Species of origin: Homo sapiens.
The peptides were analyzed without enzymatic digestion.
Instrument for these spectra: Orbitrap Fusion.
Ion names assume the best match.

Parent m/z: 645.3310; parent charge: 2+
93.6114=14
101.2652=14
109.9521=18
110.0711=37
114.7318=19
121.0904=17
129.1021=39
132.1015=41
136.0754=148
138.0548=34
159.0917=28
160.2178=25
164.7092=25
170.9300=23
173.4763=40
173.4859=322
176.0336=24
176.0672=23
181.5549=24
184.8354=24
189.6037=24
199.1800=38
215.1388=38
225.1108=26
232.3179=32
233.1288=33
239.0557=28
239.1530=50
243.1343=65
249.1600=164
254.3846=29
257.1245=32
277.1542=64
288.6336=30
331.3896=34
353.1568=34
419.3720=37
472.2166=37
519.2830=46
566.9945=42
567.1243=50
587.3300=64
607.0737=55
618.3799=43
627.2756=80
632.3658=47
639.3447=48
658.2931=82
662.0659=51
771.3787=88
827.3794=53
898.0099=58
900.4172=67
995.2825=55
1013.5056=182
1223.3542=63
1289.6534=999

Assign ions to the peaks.
mz,ion
257.1245,y2 +HT
472.2166,y5 +TGG
658.2931,y6 +W
771.3787,y7 +L
900.4172,y8 +E
1013.5056,y9 +L
277.1542,b2 +YL
519.2830,b4 +LE
632.3658,b5 +L
353.1568,y4-H2O
249.1600,a2
1289.6534,parent
110.0711,H immonium
136.0754,Y immonium
159.0917,W immonium

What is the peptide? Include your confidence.
YLLELWTGGHT - firm, 99%

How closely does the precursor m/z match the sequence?
Against the calculated m/z of 645.3299, the error is +1.8 ppm.

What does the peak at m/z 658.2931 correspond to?
What appears at m/z 658.2931 is y6, namely the last 6 residues (WTGGHT), charge 1+.